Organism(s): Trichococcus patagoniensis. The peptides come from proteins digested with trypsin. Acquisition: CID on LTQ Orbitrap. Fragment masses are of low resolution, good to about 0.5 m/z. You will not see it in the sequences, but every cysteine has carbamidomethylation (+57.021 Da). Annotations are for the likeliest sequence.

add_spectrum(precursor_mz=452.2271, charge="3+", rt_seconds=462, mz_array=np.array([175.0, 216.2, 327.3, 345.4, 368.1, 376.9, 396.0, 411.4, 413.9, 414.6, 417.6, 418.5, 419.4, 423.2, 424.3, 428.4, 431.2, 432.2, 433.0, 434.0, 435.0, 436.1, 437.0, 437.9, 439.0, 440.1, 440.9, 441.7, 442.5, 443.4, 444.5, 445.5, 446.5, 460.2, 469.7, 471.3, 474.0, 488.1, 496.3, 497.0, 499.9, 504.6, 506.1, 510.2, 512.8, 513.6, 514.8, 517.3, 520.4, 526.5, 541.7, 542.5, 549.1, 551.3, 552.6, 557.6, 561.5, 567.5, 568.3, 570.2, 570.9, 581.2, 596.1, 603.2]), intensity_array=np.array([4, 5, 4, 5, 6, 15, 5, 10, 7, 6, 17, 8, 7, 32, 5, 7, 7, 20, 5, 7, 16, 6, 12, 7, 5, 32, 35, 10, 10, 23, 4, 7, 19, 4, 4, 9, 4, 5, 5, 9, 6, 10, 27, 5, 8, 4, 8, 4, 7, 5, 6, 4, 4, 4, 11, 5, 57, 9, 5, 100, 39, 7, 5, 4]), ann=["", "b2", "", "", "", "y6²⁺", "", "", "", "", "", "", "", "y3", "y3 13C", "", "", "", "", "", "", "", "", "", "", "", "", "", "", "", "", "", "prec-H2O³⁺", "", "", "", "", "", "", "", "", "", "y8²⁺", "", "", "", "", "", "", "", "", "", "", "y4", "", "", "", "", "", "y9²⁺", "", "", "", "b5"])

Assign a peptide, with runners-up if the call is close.
SKEEESNKTFR
Conf.: confident

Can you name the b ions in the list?
b2 and b5.

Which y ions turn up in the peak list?
y3, y4, y6, y8 and y9.

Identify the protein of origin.
Radical SAM core domain-containing protein (C8U37_1309, A0A2T5I8U1), residues 186 to 196.

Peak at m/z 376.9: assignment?
m/z 376.9 = y6²⁺; the last 6 residues (SNKTFR), charge 2+.